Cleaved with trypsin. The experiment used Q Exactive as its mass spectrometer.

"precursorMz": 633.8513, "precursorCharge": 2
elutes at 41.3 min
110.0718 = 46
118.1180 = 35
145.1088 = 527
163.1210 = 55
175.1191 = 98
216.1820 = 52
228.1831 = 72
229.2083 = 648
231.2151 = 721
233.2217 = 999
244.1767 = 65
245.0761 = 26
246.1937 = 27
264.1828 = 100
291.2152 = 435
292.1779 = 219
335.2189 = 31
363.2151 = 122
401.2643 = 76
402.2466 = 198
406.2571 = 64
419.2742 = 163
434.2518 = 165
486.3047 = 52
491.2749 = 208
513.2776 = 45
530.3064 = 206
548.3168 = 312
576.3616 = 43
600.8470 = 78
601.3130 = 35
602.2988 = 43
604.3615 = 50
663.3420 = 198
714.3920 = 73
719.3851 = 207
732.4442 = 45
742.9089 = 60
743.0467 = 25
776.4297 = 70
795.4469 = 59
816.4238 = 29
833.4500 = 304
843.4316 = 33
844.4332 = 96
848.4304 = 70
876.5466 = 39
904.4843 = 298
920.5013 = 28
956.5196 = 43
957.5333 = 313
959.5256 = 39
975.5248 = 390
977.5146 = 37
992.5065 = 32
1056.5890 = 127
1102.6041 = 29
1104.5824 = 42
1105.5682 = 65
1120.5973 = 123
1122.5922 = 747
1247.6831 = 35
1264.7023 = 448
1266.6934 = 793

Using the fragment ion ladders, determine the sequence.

For the precursor at m/z 633.8513 in charge state 2+, the neutral mass is 1265.688 Da.

y ladder as read from the C-terminus, with water plus a proton (19.018) as the base:
y1 291.2152: +272.1974 = K(+144.10)
y2 419.2742: +128.0590 = Q
y3 548.3168: +129.0426 = E
y4 663.3420: +115.0252 = D
y5 776.4297: +113.0877 = L/I
y6 833.4500: +57.0203 = G
y7 904.4843: +71.0343 = A
y8 975.5248: +71.0405 = A
Gap from the last y ion to MH+: 291.17 = F with the terminal +144.10

b series, read from the N-terminus, beginning at a proton (1.007):
b1 292.1779: +291.1706 = F with the terminal +144.10
b2 363.2151: +71.0372 = A
b3 434.2518: +71.0367 = A
b4 491.2749: +57.0231 = G
b5 604.3615: +113.0866 = L/I
b6 719.3851: +115.0236 = D
b7 848.4304: +129.0453 = E
Beyond the last b ion, up to the whole peptide (MH+, less water): 400.25 = a gap that fits K(+144.10) + Q (order open)

Assigned peptide [+144.1021]-FAAGLDEQK[+144.1021], theoretical mass 1265.686 Da. The masses do not tell L from I, so that choice is not read from the ladders.

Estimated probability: 99%
Explained peaks:
precursor: 1266.6934
cleaved tag: 145.1088
y1: 291.2152
y8: 975.5248
y3: 548.3168
y6: 833.4500
y7: 904.4843
b1: 292.1779
b4: 491.2749
b6: 719.3851
y3-H2O: 530.3064
y2-NH3: 402.2466
y4: 663.3420
b3: 434.2518
y2: 419.2742
b2: 363.2151
a1: 264.1828
y2-H2O: 401.2643
b7: 848.4304
y5: 776.4297
a3: 406.2571
b5: 604.3615
a5: 576.3616
a2: 335.2189
y6-NH3: 816.4238